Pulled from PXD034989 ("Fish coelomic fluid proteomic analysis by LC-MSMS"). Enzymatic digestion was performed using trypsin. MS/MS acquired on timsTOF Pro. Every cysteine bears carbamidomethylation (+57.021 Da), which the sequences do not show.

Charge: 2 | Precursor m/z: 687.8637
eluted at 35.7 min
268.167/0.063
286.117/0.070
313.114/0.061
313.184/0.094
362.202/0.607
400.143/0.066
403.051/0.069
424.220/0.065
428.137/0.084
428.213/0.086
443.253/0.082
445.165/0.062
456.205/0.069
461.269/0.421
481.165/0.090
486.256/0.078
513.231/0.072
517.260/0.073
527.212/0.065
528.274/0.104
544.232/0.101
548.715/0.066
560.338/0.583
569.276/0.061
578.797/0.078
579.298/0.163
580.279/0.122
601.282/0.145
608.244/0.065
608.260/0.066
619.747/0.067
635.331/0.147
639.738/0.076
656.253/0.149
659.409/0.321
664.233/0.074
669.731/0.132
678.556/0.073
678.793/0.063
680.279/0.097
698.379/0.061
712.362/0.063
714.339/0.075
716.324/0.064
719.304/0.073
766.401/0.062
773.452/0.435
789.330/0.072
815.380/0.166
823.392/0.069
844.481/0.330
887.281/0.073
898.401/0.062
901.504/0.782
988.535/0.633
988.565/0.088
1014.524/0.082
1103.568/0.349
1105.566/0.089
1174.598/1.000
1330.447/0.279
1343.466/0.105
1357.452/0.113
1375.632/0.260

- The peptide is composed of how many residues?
  15 amino acid residues.

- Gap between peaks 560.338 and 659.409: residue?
  The separation is 99.071, consistent with valine (V) at residue mass 99.068.

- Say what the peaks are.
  [(362.202, "y4"), (461.269, "y5 +V"), (560.338, "y6 +V"), (659.409, "y7 +V"), (773.452, "y8 +N"), (844.481, "y9 +A"), (901.504, "y10 +G"), (988.535, "y11 +S"), (1103.568, "y12 +D"), (1174.598, "y13 +A"), (716.324, "b8"), (815.380, "b9 +V"), (443.253, "y5-H2O"), (486.256, "y11-NH3(2+)"), (578.797, "y13-H2O(2+)"), (579.298, "y13-NH3(2+)"), (635.331, "y14-H2O(2+)"), (456.205, "b5-H2O"), (513.231, "b6-H2O"), (313.184, "NVV internal")]

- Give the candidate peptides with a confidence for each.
  SIADSGANVVVTGGK
Match probability: 0.99
Runners-up: nothing close